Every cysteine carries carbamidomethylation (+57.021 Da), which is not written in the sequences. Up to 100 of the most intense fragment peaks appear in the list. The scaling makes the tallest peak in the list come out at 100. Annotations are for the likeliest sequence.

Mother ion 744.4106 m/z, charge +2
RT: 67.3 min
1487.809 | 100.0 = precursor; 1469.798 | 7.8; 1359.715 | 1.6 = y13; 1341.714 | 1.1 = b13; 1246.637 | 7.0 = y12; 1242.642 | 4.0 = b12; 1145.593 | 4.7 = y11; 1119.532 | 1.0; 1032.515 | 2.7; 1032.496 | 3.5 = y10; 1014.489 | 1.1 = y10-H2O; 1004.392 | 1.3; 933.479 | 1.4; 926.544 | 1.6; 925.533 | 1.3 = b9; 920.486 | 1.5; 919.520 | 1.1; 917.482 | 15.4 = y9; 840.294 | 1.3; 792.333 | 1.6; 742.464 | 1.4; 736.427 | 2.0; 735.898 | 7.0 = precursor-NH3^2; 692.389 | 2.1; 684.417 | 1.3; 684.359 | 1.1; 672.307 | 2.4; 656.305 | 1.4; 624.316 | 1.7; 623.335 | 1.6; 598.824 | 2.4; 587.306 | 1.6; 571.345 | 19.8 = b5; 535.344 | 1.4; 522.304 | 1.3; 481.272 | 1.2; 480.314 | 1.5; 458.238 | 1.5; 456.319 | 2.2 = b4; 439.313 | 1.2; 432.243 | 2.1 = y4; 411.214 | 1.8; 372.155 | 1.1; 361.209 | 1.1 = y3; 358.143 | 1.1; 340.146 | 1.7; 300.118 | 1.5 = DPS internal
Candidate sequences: {"KITIDPSGLMADVK": "99%"}
Chemical formula: C65H114N16O21S | Bonds covered: 10 of 13 | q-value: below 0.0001 | Measured neutral mass: 1486.807 Da | Order taken from the database: P6-L9

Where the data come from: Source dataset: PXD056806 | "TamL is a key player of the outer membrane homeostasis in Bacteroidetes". This one is from Flavobacterium johnsoniae. Sample conditions: medium: CYE medium. Protein digestion was performed with trypsin. The peptides were measured on timsTOF Pro.